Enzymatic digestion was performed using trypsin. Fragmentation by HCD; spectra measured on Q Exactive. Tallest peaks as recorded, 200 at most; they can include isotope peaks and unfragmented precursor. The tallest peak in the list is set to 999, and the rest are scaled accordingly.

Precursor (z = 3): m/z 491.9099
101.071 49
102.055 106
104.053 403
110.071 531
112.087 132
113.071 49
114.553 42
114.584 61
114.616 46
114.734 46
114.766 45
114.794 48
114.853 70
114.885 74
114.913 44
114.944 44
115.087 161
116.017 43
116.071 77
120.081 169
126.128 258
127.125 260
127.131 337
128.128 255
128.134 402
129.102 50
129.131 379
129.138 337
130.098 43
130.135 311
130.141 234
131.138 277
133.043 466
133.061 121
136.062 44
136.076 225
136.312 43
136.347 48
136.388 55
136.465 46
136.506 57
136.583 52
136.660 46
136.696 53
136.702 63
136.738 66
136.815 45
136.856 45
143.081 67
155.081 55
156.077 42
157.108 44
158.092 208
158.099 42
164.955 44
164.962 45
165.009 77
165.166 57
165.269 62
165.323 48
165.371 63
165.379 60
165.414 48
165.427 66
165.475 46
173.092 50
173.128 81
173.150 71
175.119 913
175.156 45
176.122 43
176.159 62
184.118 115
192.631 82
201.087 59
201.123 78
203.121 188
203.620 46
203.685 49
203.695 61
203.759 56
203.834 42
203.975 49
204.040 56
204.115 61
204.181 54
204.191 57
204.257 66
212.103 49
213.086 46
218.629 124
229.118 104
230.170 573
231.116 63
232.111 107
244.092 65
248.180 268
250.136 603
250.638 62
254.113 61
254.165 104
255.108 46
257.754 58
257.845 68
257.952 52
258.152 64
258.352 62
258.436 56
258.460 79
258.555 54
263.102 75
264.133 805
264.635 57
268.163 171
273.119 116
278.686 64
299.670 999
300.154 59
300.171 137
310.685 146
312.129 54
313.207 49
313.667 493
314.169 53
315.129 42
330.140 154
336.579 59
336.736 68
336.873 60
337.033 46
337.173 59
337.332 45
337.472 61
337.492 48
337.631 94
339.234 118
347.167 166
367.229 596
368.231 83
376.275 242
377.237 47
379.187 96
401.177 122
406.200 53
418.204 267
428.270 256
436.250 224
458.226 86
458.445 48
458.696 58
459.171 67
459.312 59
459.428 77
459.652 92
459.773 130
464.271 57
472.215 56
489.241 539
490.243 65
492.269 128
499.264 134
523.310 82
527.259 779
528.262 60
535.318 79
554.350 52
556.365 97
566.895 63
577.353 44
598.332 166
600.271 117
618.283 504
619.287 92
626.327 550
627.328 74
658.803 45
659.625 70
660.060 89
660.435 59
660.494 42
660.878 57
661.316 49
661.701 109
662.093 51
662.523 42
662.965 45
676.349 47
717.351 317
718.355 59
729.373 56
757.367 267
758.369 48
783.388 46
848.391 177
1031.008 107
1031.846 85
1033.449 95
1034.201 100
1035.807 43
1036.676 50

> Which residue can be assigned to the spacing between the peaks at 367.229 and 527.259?
The peaks are 160.030 apart, matching cysteine (C) with carbamidomethylation with residue mass 160.031.

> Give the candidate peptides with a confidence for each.
[+229.1629]-HC[+57.0215]VMVEAAGDR - 0.99

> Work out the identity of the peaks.
102.055 immonium E | 104.053 immonium M | 110.071 immonium H | 112.087 immonium R-NH3 | 115.087 internal-AA-CO | 126.128 reporter ion | 127.125 reporter ion | 127.131 reporter ion | 128.128 reporter ion | 128.134 reporter ion | 129.131 reporter ion | 129.138 reporter ion | 130.135 reporter ion | 130.141 reporter ion | 131.138 reporter ion | 133.043 immonium C(cam) | 143.081 internal-AA | 157.108 y1-H2O | 158.092 y1-NH3 | 173.092 internal-EA-CO | 175.119 y1 | 176.122 y1 iso1 | 184.118 b1 2+ | 201.087 internal-EA | 201.123 internal-VE-CO | 203.121 internal-VM-CO | 229.118 internal-VE | 230.170 whole tag | 231.116 internal-VM | 244.092 internal-AGD | 264.133 b2 2+ | 264.635 b2 2+ iso1 | 273.119 y2-NH3 | 300.154 internal-VEA | 313.667 b3 2+ | 314.169 b3 2+ iso1 | 315.129 internal-AAGD | 330.140 y3-NH3 | 339.234 a1 | 347.167 y3 | 367.229 b1 | 368.231 b1 iso1 | 379.187 b4 2+ | 401.177 y4-NH3 | 418.204 y4 | 472.215 y5-NH3 | 489.241 y5 | 490.243 y5 iso1 | 499.264 a2 | 527.259 b2 | 528.262 b2 iso1 | 598.332 a3 | 600.271 y6-H2O | 618.283 y6 | 619.287 y6 iso1 | 626.327 b3 | 627.328 b3 iso1 | 717.351 y7 | 718.355 y7 iso1 | 729.373 a4 | 757.367 b4 | 758.369 b4 iso1 | 848.391 y8

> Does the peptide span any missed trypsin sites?
The peptide contains none.

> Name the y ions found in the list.
y1, y3, y4, y5, y6, y7 and y8.

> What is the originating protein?
Chaperone Ric-8A (Ric8a, Q3TIR3), residues 256 to 266.

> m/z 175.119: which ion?
m/z 175.119 is y1: the last residue (R), charge 1+.